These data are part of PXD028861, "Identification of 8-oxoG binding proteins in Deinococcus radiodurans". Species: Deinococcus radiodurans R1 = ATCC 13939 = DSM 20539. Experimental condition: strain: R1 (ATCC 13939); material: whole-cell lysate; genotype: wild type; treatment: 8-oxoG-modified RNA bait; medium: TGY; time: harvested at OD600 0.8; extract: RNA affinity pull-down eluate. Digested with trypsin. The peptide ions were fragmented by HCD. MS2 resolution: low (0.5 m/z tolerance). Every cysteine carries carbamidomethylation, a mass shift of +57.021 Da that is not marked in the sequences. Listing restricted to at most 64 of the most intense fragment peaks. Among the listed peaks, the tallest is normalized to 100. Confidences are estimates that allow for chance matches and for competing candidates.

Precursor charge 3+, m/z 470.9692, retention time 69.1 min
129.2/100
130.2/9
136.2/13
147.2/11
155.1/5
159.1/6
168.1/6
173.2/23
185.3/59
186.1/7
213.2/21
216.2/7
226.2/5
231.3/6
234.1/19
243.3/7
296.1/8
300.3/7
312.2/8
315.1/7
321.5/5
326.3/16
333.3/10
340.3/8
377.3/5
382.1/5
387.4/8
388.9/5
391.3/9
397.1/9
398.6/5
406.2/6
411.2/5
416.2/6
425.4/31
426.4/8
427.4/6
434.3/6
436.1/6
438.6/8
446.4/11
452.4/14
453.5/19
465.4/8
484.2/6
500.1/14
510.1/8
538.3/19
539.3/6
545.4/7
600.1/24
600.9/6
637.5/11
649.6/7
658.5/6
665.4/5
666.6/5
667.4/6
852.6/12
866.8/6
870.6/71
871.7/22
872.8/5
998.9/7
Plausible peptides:
  IVSLKPDLVIVSK (high)
Mods: none
Calculated mass: 1409.8858 Da
Matched intensity: 51%
Backbone bonds with an ion: 12 of 12
From protein: Iron ABC transporter, periplasmic substrate-binding protein, putative (DR_2588, Q9RRA6)
Order not shown by the fragments: none
Fragment matches:
129.2: y1-H2O
147.2: y1
185.3: a2
213.2: b2
216.2: y2-H2O
234.1: y2
300.3: b3
333.3: y3
377.3: b7²⁺
387.4: y7²⁺
446.4: y4
500.1: y9²⁺
545.4: y5
600.1: y11²⁺
649.6: y12²⁺
658.5: y6
870.6: y8
871.7: y8 13C